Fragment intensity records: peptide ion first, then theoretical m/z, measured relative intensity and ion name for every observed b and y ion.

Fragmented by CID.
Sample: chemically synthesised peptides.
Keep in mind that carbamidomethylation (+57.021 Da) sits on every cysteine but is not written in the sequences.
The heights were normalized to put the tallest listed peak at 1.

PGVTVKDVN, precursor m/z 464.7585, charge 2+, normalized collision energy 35
-----
155.081|0.50 b2,
232.129|0.04 y2,
254.150|0.50 b3,
338.187|0.04 y6^2,
349.198|0.33 b7^2,
355.198|0.21 b4,
398.732|0.79 b8^2,
454.266|0.38 b5,
475.251|0.33 y4,
574.320|0.42 y5,
582.361|0.21 b6,
675.367|1.00 y6,
697.388|0.21 b7,
774.436|0.29 y7,
796.456|0.42 b8,
831.457|0.38 y8
-----

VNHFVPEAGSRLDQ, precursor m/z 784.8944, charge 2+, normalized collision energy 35
-----
351.178|0.09 b3,
498.246|0.22 b4,
597.314|0.60 b5,
618.321|0.01 y5,
654.346|0.02 b12^2,
675.342|0.06 y6,
678.339|0.39 y12^2,
694.367|0.02 b6,
711.860|0.29 b13^2,
735.360|0.03 y13^2,
746.379|0.07 y7,
823.410|0.03 b7,
875.422|0.02 y8,
894.447|0.03 b8,
972.474|1.00 y9,
1071.543|0.38 y10,
1218.611|0.18 y11,
1355.670|0.01 y12
-----

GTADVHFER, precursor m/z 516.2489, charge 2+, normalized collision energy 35
-----
159.076|0.04 b2,
175.119|0.10 y1,
230.114|0.01 b3,
294.648|0.12 y4^2,
304.162|0.13 y2,
344.182|0.21 y5^2,
345.140|0.22 b4,
401.696|0.24 y6^2,
429.193|0.03 b8^2,
437.214|0.64 y7^2,
444.209|0.18 b5,
451.230|0.57 y3,
487.738|0.15 y8^2,
581.268|0.26 b6,
588.289|1.00 y4,
687.357|0.38 y5,
728.336|0.11 b7,
802.384|0.24 y6,
857.379|0.11 b8,
873.421|0.19 y7
-----

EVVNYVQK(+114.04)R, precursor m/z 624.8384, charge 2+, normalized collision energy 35
-----
175.119|0.01 y1,
229.118|0.11 b2,
328.187|0.06 b3,
404.227|0.04 y5^2,
417.257|0.30 y2,
442.230|0.06 b4,
461.249|0.35 y6^2,
510.783|0.92 y7^2,
545.315|0.90 y3,
560.317|0.10 y8^2,
605.293|0.18 b5,
644.384|1.00 y4,
704.361|0.10 b6,
807.447|0.49 y5,
832.420|0.04 b7,
921.490|0.60 y6,
1020.559|0.16 y7,
1074.558|0.09 b8
-----

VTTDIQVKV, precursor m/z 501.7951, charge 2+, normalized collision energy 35
-----
201.123|0.29 b2,
246.181|0.21 y2,
345.250|0.08 y3,
401.737|0.12 y7^2,
417.198|0.04 b4,
443.256|1.00 b8^2,
452.261|0.17 y8^2,
473.308|0.25 y4,
530.282|0.08 b5,
586.392|0.08 y5,
658.341|0.08 b6,
701.419|0.08 y6,
757.409|0.25 b7,
802.467|0.88 y7,
885.504|0.17 b8,
903.515|0.08 y8
-----

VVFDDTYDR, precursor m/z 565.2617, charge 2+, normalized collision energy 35
-----
175.119|0.02 y1,
199.144|0.21 b2,
290.146|0.02 y2,
346.213|0.04 b3,
453.209|0.03 y3,
461.239|0.03 b4,
466.193|0.28 y7^2,
515.727|0.03 y8^2,
554.257|0.05 y4,
576.266|0.02 b5,
669.284|0.08 y5,
677.314|0.02 b6,
784.311|0.16 y6,
931.379|1.00 y7,
955.404|0.02 b8,
1030.448|0.02 y8
-----

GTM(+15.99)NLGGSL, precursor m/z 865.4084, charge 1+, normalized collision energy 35
-----
306.112|0.02 b3,
333.177|0.02 y4,
420.155|0.08 b4,
446.261|0.09 y5,
533.239|1.00 b5,
560.304|0.28 y6,
590.260|0.34 b6,
647.282|0.38 b7,
707.339|0.30 y7,
734.314|0.89 b8
-----

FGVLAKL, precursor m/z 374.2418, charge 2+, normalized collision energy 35
-----
132.102|0.13 y1,
205.097|0.40 b2,
260.197|0.13 y2,
272.197|0.13 y5^2,
304.166|0.52 b3,
308.694|0.08 b6^2,
331.234|0.44 y3,
417.250|0.16 b4,
444.318|1.00 y4,
488.287|0.17 b5,
543.386|0.58 y5,
600.408|0.33 y6,
616.382|0.20 b6
-----

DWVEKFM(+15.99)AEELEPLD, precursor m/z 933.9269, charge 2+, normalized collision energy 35
-----
302.114|0.02 b2,
344.182|0.34 y3,
401.182|0.02 b3,
473.224|0.07 y4,
530.225|0.05 b4,
586.308|0.03 y5,
641.276|0.01 b10^2,
658.320|0.04 b5,
669.318|0.06 y11^2,
697.818|0.05 b11^2,
715.351|0.10 y6,
733.840|0.05 y12^2,
762.340|0.08 b12^2,
783.374|0.09 y13^2,
805.388|0.06 b6,
810.866|0.12 b13^2,
844.393|0.12 y7,
867.408|0.37 b14^2,
876.413|0.13 y14^2,
915.431|0.43 y8,
952.423|0.11 b7,
1023.460|0.06 b8,
1062.466|0.06 y9,
1152.503|0.20 b9,
1209.534|0.04 y10,
1281.546|0.04 b10,
1337.629|0.03 y11,
1394.630|0.15 b11,
1466.672|0.02 y12,
1523.672|1.00 b12,
1565.740|0.02 y13
-----